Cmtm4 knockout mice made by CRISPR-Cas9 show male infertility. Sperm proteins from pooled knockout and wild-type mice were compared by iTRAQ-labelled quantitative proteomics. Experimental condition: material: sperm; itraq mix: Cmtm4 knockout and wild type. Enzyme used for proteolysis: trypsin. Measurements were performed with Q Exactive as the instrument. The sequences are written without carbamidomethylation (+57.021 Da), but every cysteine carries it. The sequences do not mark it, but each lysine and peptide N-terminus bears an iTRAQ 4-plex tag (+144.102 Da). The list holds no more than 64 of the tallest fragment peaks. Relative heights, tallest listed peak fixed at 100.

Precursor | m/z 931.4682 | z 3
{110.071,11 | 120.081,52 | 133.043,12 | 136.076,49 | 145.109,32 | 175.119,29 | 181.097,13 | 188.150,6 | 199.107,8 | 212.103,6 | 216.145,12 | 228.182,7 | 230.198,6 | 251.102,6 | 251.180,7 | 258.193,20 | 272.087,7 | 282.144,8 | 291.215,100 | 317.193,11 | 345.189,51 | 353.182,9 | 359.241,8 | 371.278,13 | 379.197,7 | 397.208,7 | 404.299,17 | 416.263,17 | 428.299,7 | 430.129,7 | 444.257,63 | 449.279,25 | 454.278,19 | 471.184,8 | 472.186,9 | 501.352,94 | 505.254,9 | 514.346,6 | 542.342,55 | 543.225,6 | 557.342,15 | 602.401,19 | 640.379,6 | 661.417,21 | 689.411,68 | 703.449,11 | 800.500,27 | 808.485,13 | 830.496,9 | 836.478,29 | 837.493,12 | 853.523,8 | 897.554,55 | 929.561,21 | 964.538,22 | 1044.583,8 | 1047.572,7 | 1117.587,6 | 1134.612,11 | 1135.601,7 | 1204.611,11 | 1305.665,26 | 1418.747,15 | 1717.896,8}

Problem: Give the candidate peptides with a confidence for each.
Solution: LLGNFFQTSMSSDYCPPTTPIK
How sure: 99%

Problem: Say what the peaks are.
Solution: y1 = 291.215, y3 = 501.352, b5 = 689.411, b4 = 542.342, y7 = 897.554, imm F = 120.081, imm Y = 136.076, intact tag = 145.109, b6 = 836.478, y6 = 800.500, y7^2 = 449.279, b7 = 964.538, a5 = 661.417, b1 = 258.193, y4 = 602.401, y2 = 404.299, int PT-H2O = 181.097, b2 = 371.278, a6 = 808.485, imm C(cam) = 133.043, y5 = 703.449, b9-H2O = 1134.612, int PT = 199.107, b3 = 428.299, b8-H2O = 1047.572, y3^2 = 251.180, b9-NH3 = 1135.601, int PPTT = 397.208, a4 = 514.346, a1 = 230.198

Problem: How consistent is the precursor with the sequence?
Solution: Computed m/z 931.4674, giving +0.8 ppm error.

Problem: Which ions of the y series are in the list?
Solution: y1, y2, y3, y4, y5, y6 and y7.

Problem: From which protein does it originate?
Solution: Stabilizer of axonemal microtubules 5 (Saxo5, G3XA23), residues 357 to 378.

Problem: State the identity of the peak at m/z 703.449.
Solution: Ion y5 is the peak at m/z 703.449: the last 5 residues (TTPIK), charge 1+.